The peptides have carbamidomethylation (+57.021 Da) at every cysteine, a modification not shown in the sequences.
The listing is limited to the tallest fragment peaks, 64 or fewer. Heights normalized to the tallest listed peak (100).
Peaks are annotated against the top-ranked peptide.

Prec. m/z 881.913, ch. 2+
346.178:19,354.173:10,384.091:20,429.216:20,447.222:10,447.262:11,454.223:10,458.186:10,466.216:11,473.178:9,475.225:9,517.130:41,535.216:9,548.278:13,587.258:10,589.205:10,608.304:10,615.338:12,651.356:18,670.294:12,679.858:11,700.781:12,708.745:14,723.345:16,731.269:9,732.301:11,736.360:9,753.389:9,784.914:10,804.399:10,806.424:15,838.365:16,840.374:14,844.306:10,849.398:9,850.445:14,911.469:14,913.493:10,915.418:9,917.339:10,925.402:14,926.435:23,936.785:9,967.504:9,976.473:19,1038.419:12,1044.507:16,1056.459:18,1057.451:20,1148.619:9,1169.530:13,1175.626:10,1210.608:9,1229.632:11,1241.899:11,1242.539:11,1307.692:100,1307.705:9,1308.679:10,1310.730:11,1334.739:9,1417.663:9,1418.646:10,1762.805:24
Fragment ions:
* 838.365 = y7
* 925.402 = y8
* 1056.459 = y9
* 1169.530 = y10
* 1417.663 = y12
* 346.178 = b3
* 447.222 = b4
* 1038.419 = y9-H2O
* 429.216 = b4-H2O
* 1762.805 = precursor
Best match: M(+15.99)VVTFLMSALESMCK
Probability correct: 90%
Could also be: none
Formula: C75H127N17O23S4
Matched intensity: 17%
Bond coverage: 6 of 14
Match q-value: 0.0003
Observed mass: 1761.811 Da

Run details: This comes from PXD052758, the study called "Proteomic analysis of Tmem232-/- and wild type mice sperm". Organism of origin: Mus musculus. Sample details: material: sperm from caudal epididymis; time: 8 weeks old; multiplexed genotypes: Tmem232 knockout and wild type. The digest was prepared with trypsin. Analysis was carried out on timsTOF Pro. Fragment peaks have been charge-reduced to 1+ wherever their charge could be determined.